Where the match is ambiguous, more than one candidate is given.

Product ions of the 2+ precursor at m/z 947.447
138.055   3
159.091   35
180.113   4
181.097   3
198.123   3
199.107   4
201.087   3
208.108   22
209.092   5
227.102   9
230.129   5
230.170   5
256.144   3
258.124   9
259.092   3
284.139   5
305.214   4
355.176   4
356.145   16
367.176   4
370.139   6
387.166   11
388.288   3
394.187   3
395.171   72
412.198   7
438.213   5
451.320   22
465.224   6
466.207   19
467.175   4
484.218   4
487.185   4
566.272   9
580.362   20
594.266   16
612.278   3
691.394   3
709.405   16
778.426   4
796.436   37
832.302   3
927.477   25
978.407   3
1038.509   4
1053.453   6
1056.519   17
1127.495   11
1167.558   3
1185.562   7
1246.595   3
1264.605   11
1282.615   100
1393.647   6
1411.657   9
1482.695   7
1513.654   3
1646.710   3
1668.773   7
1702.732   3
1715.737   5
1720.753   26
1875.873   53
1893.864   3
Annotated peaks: 451.320 = y1 | 580.362 = y2 | 709.405 = y3 | 796.436 = y4 | 927.477 = y5 | 1056.519 = y6 | 1185.562 = y7 | 1282.615 = y8 | 1411.657 = y9 | 1482.695 = y10 | 1668.773 = y11 | 412.198 = b3 | 612.278 = b5 | 691.394 = y3-H2O | 778.426 = y4-H2O | 1038.509 = y6-H2O | 1167.558 = y7-H2O | 1264.605 = y8-H2O | 1393.647 = y9-H2O | 208.108 = b2-H2O | 209.092 = b2-NH3 | 394.187 = b3-H2O | 395.171 = b3-NH3 | 465.224 = b4-H2O | 466.207 = b4-NH3 | 594.266 = b5-H2O | 198.123 = a2 | 199.107 = internal-EP-CO | 201.087 = internal-AE | 227.102 = internal-EP | 230.129 = internal-WA-CO | 256.144 = internal-PW-CO | 258.124 = internal-WA | 259.092 = internal-EE | 284.139 = internal-PW | 355.176 = internal-PWA | 356.145 = internal-EPE | 387.166 = internal-WAE | 484.218 = internal-PWAE | 487.185 = internal-PEEM | 159.091 = imm W | 305.214 = tag ion
Best hit: QPWAEPEEMSEEK(+304.21)
Chance of being right: 0.99
Modifications: a TMTpro tag on K13
Formula: C76[13C]7H125N17[15N]2O29S
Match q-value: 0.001
From protein: Vesicular glutamate transporter 1 (Slc17a7, Q62634)
Protein positions: 495-507
Neutral mass: 1892.879 Da

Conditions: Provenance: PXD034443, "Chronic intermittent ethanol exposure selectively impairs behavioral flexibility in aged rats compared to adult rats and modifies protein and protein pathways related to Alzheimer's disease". Organism(s): Rattus norvegicus. Recorded for this sample: material: hippocampus; time: young adult (8 weeks old at start); tmt mix: ethanol gavage and water gavage rats; fraction: 24. Proteolysis: trypsin. Instrument of acquisition: Q Exactive HF.